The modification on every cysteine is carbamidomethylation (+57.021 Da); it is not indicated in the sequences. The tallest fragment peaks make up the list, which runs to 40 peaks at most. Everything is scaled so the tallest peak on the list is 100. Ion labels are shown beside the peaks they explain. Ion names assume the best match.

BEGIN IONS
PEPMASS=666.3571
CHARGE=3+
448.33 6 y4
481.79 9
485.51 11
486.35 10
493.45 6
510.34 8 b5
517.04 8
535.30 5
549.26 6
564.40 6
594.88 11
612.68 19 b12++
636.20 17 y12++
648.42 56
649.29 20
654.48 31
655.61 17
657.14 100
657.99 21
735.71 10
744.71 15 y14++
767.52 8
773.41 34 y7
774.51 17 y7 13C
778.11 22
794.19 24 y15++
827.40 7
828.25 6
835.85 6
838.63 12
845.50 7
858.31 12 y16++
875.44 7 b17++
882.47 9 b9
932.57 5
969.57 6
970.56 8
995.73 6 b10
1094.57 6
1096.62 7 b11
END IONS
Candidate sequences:
1. D(-h2o)GQKVESGVLTKPVEAETK 75%
2. DGQKVE(-h2o)SGVLTKPVEAETK 5%

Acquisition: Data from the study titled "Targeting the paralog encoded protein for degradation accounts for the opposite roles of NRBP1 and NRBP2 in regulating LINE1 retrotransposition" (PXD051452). The specimen is from Homo sapiens. CHAPS lysis, anti-NRBP1/2 or IgG immunoprecipitation on Protein G Dynabeads, 4–12% Bis-Tris gel, in-gel trypsin digestion; nanoLC C18 on LTQ Orbitrap XL (TOP5) or Orbitrap Elite (TOP25), data-dependent acquisition. Recorded for this sample: strain: MCF-7; material: cells; extract: immunoprecipitate, in-gel trypsin digest. The proteins had been digested by trypsin. Expect fragment mass errors of up to 0.5 m/z.